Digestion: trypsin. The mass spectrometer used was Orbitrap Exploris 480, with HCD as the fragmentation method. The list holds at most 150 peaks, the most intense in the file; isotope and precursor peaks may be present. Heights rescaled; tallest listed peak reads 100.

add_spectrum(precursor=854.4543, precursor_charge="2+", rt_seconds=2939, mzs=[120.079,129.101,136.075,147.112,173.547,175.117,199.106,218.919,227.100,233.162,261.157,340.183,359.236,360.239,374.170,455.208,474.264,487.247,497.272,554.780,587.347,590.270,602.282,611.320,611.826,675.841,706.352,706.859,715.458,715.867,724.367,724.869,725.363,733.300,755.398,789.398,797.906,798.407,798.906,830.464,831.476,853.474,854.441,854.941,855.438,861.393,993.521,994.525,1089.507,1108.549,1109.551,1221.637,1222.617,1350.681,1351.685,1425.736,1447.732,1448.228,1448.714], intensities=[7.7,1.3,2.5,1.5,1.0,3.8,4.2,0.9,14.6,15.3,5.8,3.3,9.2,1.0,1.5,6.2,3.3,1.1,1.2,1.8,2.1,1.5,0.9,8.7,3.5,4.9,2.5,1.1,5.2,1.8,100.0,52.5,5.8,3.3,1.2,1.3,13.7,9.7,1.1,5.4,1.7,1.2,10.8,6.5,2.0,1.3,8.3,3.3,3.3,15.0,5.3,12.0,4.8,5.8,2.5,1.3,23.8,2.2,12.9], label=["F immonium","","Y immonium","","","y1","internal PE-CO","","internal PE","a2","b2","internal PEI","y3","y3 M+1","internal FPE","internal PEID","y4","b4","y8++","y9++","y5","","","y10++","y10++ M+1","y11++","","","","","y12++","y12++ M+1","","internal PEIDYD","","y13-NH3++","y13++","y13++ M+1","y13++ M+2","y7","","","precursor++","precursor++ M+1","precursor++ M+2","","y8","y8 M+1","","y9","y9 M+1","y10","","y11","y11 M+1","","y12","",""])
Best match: IFPEIDYDKIDALR
Confidence in the match: confident, 99%
Mods: none
Calculated mass: 1706.8879 Da
Matched intensity: 88%
Cleavages seen: 11 of 13
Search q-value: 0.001
Precursor neutral mass: 1706.894 Da
Residues the ladder does not order: D8-K9, A12-L13